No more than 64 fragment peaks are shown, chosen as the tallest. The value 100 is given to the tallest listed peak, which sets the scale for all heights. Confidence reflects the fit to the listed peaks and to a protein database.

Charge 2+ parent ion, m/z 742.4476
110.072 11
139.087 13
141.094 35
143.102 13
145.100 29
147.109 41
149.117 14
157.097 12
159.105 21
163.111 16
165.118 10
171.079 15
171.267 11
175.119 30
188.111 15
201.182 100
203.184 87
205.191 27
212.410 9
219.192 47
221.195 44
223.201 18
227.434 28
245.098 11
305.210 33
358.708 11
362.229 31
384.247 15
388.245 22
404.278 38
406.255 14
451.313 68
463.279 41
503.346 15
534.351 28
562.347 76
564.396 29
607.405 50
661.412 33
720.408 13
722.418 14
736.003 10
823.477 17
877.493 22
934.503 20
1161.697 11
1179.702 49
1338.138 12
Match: [+304.2054]-TGVVTDGVK[+304.2054]
Estimated confidence: 0.99
PTMs: an iTRAQ 8-plex tag on the N-terminus and an iTRAQ 8-plex tag on K9
Cleavages seen: 8 of 8
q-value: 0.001
Precursor neutral mass: 1482.881 Da
Order taken from the database: none
Fragment matches:
ion	m/z
b3	562.35
y1	451.31
y3	607.41
b2	463.28
whole tag	305.21
b4	661.41
a3	534.35
b6	877.49
b7	934.50
y5	823.48
b1	406.26
y4	722.42

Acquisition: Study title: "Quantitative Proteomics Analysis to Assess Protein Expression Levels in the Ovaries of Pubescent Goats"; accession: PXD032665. Sample organism: Capra hircus. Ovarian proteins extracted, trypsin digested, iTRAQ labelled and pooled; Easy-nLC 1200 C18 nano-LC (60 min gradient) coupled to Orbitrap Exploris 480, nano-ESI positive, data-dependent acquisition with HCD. Sample details: strain: Anhui white goat; material: ovary; itraq mix: prepubertal and pubertal ovaries. Proteins were cut into peptides with trypsin.